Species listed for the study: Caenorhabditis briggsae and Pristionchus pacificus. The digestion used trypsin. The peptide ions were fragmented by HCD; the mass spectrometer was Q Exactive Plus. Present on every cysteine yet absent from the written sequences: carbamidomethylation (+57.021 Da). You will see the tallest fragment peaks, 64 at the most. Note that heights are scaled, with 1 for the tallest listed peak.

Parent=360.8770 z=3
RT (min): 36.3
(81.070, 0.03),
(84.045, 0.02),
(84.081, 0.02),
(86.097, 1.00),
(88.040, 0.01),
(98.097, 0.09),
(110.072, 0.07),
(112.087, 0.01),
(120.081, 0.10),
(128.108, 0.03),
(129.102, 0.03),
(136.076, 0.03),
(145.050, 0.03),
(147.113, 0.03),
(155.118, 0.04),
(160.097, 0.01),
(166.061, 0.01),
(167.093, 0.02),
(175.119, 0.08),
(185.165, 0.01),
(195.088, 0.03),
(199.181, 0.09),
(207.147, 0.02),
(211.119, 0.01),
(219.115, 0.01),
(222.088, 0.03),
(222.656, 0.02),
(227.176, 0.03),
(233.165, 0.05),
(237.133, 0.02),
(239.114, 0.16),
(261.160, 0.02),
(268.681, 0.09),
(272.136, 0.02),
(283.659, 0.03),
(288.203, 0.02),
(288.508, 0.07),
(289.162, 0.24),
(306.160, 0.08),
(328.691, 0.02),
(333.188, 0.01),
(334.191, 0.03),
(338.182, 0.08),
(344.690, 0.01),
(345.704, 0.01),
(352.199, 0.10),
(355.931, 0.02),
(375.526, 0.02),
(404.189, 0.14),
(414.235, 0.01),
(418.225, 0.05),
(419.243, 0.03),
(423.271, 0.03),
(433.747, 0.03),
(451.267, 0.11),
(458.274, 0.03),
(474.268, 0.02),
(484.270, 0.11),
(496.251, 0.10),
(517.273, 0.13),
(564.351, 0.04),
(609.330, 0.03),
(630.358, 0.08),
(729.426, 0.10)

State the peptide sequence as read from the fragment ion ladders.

Precursor m/z 360.8770 at 3+ works out to 1079.609 Da neutral mass.

y series, read from the C-terminus, starting from water plus a proton (19.018):
y1 175.119: +156.101 = R
y2 289.162: +114.043 = N
y3 404.189: +115.027 = D
y4 517.273: +113.084 = L/I
y5 630.358: +113.085 = L/I
y6 729.426: +99.068 = V
Step from the last y ion to MH+: 351.19 = an unresolved gap

In the b series, reading runs from the N-terminus and begins at a proton (1.007):
b? 352.199: +351.192 = an unresolved gap
b? 451.267: +99.068 = V
b? 564.351: +113.084 = L/I

That gives <gap 351.192>VLLDNR; these steps do not settle the rest. I and L are not distinguished.

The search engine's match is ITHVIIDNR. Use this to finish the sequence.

- ITH: calculated 351.191, observed 351.192
Its calculated mass is 1079.609 Da, and the precursor gives 1079.609.

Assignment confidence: 99%
Annotation:
- y1, 175.119
- y2, 289.162
- y3, 404.189
- y4, 517.273
- y5, 630.358
- y6, 729.426
- y7++, 433.747
- y8++, 484.270
- b3, 352.199
- b4, 451.267
- b5, 564.351
- y2-NH3, 272.136
- b3-H2O, 334.191
- a4, 423.271
- internal II-CO, 199.181
- internal TH-CO, 211.119
- internal II, 227.176
- internal HV, 237.133
- internal TH, 239.114
- internal THV, 338.182
- imm. L/I, 86.097
- imm. D, 88.040
- imm. H, 110.072
- imm. R-NH3, 112.087